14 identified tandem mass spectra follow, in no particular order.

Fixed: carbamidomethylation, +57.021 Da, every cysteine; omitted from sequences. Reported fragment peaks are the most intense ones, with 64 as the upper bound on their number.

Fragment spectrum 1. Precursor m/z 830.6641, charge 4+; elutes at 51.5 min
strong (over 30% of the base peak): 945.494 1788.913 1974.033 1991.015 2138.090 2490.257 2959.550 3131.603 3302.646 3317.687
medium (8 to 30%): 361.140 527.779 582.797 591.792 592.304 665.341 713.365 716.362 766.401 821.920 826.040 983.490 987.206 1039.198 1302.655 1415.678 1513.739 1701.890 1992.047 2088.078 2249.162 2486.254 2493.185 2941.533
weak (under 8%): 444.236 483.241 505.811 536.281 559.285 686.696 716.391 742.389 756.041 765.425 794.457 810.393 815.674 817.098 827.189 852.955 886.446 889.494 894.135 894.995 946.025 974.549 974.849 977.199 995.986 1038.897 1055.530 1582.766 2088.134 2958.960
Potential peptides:
* STGDPGKVSGPAQFTTSGDVAEVIEELRTENK | 90%
Calculated monoisotopic mass: 3318.6216 Da
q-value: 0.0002
Measured neutral mass: 3318.627 Da
Residues the ladder does not order: S1-T2, G3-D4, P5-V8, S9-P11, G18-D19, V20-E25, E26-K32
Ions assigned: y28 2959.550, y18 1991.015, y16 1788.913, y19 2138.090, y17^2+ 945.494, y30 3131.603, y15 1701.890, b4 361.140, b13^2+ 591.792, y28-H2O 2941.533, b16-H2O 1513.739, y19^3+ 713.365, b14^2+ 665.341, b13-H2O^2+ 582.797, y20-NH3 2249.162, b12^2+ 527.779, b11 983.490, b8 742.389, y7 889.494, b11-H2O^2+ 483.241, y16-NH3^2+ 886.446, y13^2+ 765.425, y20^3+ 756.041

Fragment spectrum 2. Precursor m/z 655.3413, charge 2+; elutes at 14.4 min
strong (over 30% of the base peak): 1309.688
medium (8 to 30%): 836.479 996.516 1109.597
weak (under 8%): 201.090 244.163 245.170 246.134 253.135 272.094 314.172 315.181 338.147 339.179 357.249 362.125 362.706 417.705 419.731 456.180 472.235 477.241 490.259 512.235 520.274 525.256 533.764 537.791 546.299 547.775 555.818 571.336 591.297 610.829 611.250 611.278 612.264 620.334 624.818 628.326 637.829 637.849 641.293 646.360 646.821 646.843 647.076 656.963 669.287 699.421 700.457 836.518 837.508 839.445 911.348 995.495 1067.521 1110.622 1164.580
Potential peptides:
* AELCHGERLPK | 99%
Calculated monoisotopic mass: 1308.6609 Da
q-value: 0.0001
Measured neutral mass: 1308.668 Da
Residues the ladder does not order: A1-E2, G6-R8, P10-K11
Ions assigned: y8 996.516, y9 1109.597, y7 836.479, y6 699.421, precursor-NH3^2+ 646.821, b3 314.172, b2 201.090, y10-H2O^2+ 610.829, y3 357.249, b5 611.250, y2 244.163, y9-H2O^2+ 546.299, b9-NH3^2+ 525.256, b9^2+ 533.764

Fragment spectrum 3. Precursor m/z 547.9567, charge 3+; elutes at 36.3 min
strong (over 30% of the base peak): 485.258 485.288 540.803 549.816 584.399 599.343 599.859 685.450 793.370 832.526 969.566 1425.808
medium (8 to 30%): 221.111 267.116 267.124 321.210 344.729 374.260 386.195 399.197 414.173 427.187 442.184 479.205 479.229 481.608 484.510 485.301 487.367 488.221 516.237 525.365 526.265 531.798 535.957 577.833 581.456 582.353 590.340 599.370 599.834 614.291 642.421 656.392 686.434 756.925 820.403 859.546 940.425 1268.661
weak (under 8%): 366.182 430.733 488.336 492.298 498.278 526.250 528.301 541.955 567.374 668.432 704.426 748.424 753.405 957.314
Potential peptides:
* ESDLVEHFTPLAKR | 90%
Calculated monoisotopic mass: 1640.8522 Da
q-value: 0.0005
Measured neutral mass: 1640.848 Da
Residues the ladder does not order: D3-L4, P10-L11, A12-R14
Ions assigned: y5 584.399, y10^2+ 599.343, y12 1425.808, y8^2+ 485.288, y6 685.450, y8 969.566, y7 832.526, y9-H2O^2+ 540.803, y9^2+ 549.816, y3 374.260, y13^2+ 756.925, y10-H2O^2+ 590.340, b4-H2O 427.187, b8^2+ 479.229, b11 1268.661, b5-H2O 526.250, y5-NH3 567.374, y13-NH3^2+ 748.424, precursor-H2O^3+ 541.955, y6-NH3 668.432, int VEH 366.182

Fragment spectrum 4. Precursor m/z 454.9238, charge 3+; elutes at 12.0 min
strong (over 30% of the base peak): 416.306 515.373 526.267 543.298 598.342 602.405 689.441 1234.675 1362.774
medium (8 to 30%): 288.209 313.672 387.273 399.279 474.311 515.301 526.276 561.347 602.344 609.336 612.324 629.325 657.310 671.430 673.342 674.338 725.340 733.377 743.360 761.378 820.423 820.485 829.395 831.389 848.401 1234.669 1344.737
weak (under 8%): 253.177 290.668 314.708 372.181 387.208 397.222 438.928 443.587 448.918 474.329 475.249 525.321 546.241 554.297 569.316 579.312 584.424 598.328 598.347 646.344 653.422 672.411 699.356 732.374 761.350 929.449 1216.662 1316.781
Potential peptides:
* FEQRAESVLRK | 90%
Calculated monoisotopic mass: 1361.7415 Da
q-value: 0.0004
Measured neutral mass: 1361.750 Da
Residues the ladder does not order: F1-E6, L9-R10
Ions assigned: y5 602.405, precursor 1362.774, y3 416.306, y4 515.373, b6-H2O 743.360, b6 761.378, a6 733.377, y3-NH3 399.279, b7 848.401, b6-H2O^2+ 372.181, precursor-H2O^3+ 448.918, b10 1216.662, b8-H2O 929.449

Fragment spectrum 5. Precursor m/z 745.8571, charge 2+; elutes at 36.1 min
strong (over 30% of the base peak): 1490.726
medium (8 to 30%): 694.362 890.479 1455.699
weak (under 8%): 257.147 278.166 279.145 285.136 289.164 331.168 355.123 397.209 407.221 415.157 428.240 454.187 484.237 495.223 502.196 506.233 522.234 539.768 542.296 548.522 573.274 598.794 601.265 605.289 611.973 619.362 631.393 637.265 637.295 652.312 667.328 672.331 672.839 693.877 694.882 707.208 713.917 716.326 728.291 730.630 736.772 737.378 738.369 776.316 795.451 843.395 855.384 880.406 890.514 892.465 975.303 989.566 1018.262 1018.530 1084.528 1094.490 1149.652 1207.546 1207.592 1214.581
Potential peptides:
* FHGCVPSSLVEMK | 90%
Calculated monoisotopic mass: 1489.7058 Da
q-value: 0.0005
Measured neutral mass: 1489.700 Da
Residues the ladder does not order: G3-C4, L9-V10, E11-K13
Ions assigned: precursor 1490.726, y8 890.479, b5 601.265, b4 502.196, y12^2+ isotope 672.839, y12^2+ 672.331, b2 285.136, b10 1084.528, y7^2+ 397.209, y5 619.362, b9-H2O^2+ 484.237

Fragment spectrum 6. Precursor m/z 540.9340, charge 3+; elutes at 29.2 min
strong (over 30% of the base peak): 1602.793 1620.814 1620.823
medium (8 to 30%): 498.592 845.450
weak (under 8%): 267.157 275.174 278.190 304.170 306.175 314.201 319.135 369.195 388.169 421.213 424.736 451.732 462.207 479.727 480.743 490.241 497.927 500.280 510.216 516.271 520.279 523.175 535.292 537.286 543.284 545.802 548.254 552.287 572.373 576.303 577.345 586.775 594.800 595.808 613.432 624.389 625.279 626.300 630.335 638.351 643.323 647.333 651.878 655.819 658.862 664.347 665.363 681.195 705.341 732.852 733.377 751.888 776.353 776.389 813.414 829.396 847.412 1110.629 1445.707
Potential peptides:
* EFRDLDAEQWRR | 90%
Calculated monoisotopic mass: 1619.7805 Da
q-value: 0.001
Measured neutral mass: 1619.780 Da
Residues the ladder does not order: F2-R3, E8-R12
Ions assigned: precursor 1620.814, y6 845.450, b5-H2O 643.323, b4 548.254, b7-H2O 829.396, y8^2+ 537.286, y11^3+ 497.927, y7^2+ 480.743, b7 847.412, y9^2+ 594.800, y3-NH3 500.280, y2-NH3 314.201, b8-H2O^2+ 479.727

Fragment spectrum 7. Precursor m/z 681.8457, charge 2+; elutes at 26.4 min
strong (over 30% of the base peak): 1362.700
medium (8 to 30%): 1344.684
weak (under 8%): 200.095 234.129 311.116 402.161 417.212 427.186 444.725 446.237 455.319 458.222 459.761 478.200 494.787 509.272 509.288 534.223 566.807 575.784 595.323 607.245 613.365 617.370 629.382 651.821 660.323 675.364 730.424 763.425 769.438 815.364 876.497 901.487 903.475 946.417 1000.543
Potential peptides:
* ETDVSMANALRR | 90%
Calculated monoisotopic mass: 1361.6721 Da
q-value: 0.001
Measured neutral mass: 1361.677 Da
Residues the ladder does not order: E1-T2, V4-A7, N8-R12
Ions assigned: y9^2+ 509.288, y10^2+ 566.807, b4-H2O 427.186, y5 629.382, y9-NH3 1000.543

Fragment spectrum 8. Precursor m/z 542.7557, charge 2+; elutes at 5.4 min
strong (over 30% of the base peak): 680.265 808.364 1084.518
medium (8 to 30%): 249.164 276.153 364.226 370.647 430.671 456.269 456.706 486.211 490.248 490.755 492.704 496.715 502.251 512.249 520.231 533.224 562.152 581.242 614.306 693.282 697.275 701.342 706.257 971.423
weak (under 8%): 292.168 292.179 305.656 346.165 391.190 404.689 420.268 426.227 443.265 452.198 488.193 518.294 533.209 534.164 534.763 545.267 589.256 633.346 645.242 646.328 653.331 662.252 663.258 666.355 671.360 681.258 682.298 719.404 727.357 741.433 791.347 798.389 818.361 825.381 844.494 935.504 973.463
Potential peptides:
* IYKCEDEK | 99%
Calculated monoisotopic mass: 1083.4907 Da
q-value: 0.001
Measured neutral mass: 1083.497 Da
Residues the ladder does not order: E7-K8
Ions assigned: precursor 1084.518, y6 808.364, y5 680.265, y7^2+ 486.211, y7 971.423, int YKCE 581.242, a2 249.164, y2 276.153, y4 520.231, b6-H2O 791.347, y3 391.190, y5-H2O 662.252, int KCED 533.209, y6^2+ 404.689

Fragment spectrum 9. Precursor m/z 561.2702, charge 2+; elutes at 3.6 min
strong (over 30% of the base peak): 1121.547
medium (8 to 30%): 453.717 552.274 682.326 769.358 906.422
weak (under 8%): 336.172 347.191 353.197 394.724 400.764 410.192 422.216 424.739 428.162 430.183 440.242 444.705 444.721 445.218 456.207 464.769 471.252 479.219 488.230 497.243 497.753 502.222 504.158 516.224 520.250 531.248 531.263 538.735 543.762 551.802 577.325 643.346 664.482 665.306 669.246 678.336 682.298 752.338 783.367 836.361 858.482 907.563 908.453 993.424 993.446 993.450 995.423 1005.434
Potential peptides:
* KSHSSSGFER | 90%
Calculated monoisotopic mass: 1120.5261 Da
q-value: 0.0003
Measured neutral mass: 1120.526 Da
Residues the ladder does not order: S5-R10
Ions assigned: precursor 1121.547, y7 769.358, y8 906.422, y6 682.326, precursor-H2O^2+ 552.274, y8^2+ 453.717, y9 993.446, b4-H2O 422.216, b3-NH3 336.172, b3 353.197, y9-H2O^2+ 488.230, y8-H2O^2+ 444.705, y7-NH3 752.338, y6-NH3 665.306

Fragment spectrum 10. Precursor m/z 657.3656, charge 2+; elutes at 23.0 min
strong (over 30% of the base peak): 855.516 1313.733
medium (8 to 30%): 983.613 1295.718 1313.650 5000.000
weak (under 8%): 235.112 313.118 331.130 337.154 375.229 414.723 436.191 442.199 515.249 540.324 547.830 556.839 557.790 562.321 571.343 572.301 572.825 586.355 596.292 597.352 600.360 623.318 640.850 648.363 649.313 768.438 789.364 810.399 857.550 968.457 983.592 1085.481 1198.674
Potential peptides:
* NSEKPVGNISLR | 90%
Calculated monoisotopic mass: 1312.7099 Da
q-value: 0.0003
Measured neutral mass: 1312.717 Da
Residues the ladder does not order: N1-E3, P5-I9, S10-R12
Ions assigned: y8 855.516, precursor-H2O^2+ 648.363, b3 331.130, y9 983.592, y3 375.229, y10-H2O^2+ 547.830, b3-H2O 313.118, b4-NH3 442.199

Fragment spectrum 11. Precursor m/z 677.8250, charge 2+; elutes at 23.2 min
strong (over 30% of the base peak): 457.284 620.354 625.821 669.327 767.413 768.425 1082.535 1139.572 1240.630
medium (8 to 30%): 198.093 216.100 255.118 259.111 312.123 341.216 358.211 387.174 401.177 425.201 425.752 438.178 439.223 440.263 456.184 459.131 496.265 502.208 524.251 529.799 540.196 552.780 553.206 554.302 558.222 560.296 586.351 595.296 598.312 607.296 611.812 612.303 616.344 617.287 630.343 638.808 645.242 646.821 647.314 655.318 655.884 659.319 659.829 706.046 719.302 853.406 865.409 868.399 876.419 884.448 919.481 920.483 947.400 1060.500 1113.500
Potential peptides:
* NTGGGSNFYVNPK | 90%
Calculated monoisotopic mass: 1353.6313 Da
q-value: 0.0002
Measured neutral mass: 1353.635 Da
Residues the ladder does not order: N1-T2, G4-N7, F8-Y9, N11-K13
Ions assigned: y10 1082.535, y4 457.284, y6 767.413, b6-H2O 456.184, y3 358.211, b2 216.100

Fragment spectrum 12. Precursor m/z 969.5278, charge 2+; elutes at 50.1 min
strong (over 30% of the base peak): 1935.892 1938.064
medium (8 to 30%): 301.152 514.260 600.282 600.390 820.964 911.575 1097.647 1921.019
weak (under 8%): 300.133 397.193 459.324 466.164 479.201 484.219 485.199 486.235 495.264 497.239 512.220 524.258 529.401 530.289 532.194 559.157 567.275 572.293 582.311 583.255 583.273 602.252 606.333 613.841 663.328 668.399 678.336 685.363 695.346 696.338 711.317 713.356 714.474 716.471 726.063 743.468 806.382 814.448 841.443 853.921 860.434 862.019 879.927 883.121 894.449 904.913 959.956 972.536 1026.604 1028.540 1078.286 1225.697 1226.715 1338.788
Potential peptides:
* NSVNNALQADPTLAAGLIR | 90%
Calculated monoisotopic mass: 1937.0330 Da
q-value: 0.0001
Measured neutral mass: 1937.041 Da
Residues the ladder does not order: N1-V3, N4-A6, P11-L13, A14-R19
Ions assigned: precursor 1938.064, y9 911.575, b6 600.282, y6 600.390, b3 301.152, y11 1097.647, b7-NH3 696.338, int NNA 300.133, y13 1338.788, b5-NH3 512.220, b9-H2O 894.449, y10 1026.604, b7 713.356, b4-H2O 397.193, b6-NH3 583.255, b7-H2O 695.346, y12 1225.697

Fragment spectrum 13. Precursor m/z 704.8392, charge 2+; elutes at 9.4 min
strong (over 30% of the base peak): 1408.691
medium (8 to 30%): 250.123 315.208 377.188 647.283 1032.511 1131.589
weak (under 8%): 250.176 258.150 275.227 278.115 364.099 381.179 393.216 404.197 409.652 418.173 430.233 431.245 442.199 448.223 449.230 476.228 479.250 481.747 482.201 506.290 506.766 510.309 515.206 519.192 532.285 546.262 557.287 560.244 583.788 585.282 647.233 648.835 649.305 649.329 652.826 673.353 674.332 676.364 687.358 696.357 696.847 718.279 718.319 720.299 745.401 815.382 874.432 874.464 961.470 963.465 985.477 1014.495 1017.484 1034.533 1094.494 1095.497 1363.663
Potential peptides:
* QRYHYNVADSR | 85%
Calculated monoisotopic mass: 1407.6644 Da
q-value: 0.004
Measured neutral mass: 1407.664 Da
Residues the ladder does not order: Q1-Y3, Y5-V7, D9-R11
Ions assigned: b8 1032.511, b7 961.470, b8-H2O 1014.495, b3 448.223, b4 585.282

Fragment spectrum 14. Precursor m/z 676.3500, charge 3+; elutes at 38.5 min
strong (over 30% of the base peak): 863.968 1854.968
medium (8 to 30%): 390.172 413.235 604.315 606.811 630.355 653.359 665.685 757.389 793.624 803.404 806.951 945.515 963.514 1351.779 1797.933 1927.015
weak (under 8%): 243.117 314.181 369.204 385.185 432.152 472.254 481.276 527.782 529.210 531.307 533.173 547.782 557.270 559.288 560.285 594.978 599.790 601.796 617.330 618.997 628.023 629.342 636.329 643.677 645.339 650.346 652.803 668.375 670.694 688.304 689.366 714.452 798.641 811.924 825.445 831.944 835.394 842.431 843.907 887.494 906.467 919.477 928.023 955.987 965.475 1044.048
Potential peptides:
* TAGANVNLHGFEVIDDAKR | 90%
Calculated monoisotopic mass: 2026.0232 Da
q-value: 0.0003
Measured neutral mass: 2026.028 Da
Residues the ladder does not order: N7-F11, E12-I14, D15-R19
Ions assigned: y17 1854.968, y15^2+ 863.968, y16 1797.933, y5 604.315, y13^2+ 757.389, y8 945.515, y18^2+ 963.514, y14^2+ 806.951, y4-NH3 472.254, y17^3+ 618.997, y17-NH3^2+ 919.477, precursor-NH3^3+ 670.694

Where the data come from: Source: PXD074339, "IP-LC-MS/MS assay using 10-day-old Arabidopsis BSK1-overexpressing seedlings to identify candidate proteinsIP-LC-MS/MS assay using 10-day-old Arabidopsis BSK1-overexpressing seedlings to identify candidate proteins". The sample under study is from Arabidopsis thaliana. The sample: material: seedlings; time: 10 days; extract: anti-GFP immunoprecipitation. Digestion of the proteins employed trypsin. Precursors were fragmented using CID; instrument: timsTOF Pro.